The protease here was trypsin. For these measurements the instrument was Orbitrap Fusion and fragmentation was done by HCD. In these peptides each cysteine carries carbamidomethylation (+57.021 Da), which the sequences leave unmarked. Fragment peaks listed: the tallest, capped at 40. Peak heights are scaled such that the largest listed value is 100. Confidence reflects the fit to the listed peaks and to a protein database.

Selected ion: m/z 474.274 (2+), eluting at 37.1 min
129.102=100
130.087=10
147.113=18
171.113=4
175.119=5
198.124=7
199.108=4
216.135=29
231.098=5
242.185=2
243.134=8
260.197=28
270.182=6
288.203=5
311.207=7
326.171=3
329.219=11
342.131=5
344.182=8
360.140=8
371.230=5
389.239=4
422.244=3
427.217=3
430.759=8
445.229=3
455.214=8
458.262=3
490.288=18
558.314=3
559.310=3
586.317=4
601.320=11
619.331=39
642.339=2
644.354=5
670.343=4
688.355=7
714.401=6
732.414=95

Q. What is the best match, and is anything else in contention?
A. SKIETEIK
Confidence in the match: 99%
Runners-up: nothing close

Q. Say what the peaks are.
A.
y1-H2O 129.10
y1-NH3 130.09
y1 147.11
b2-H2O 198.12
b2-NH3 199.11
b2 216.14
int. ET 231.10
y2-H2O 242.19
int. IE 243.13
y2 260.20
b3-H2O 311.21
int. IET-H2O 326.17
b3 329.22
int. ETE-H2O 342.13
int. IET 344.18
int. ETE 360.14
y3-H2O 371.23
y3 389.24
y7-NH3²⁺ 422.24
y7²⁺ 430.76
b4 458.26
y4 490.29
b5 559.31
y5-H2O 601.32
y5 619.33
b6-H2O 670.34
b6 688.36
y6-H2O 714.40
y6 732.41